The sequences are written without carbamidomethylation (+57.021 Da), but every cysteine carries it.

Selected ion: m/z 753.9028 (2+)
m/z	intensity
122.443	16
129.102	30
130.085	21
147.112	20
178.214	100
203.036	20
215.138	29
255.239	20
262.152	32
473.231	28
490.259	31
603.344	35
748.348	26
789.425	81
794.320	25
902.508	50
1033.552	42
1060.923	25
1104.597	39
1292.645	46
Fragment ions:
y6: 789.43
y7: 902.51
y11: 1292.65
y8: 1033.55
y9: 1104.60
y5: 603.34
y4: 490.26
y1-H2O: 129.10
b2: 215.14
y4-NH3: 473.23
y1-NH3: 130.09
y1: 147.11
Candidate peptides:
1. LTSTAMLWLQTNK	99%
Modifications: none | Elemental formula: C67H111N17O20S | Monoisotopic mass: 1505.7912 Da | Precursor error: -0.1 ppm | Stretches of unproven order: L1-T2, S3-T4, Q10-N12

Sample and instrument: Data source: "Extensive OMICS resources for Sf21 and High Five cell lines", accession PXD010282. The study covers Spodoptera frugiperda and Trichoplusia ni. Sample conditions: strain: High Five; material: cells; extract: tryptic peptides, high pH reversed-phase prefractionated; method: MaxQuant Andromeda peak list, HCD FTMS. The proteins underwent trypsin digestion. Multiply charged fragments may be listed at their singly charged m/z, since the data were charge-deconvoluted.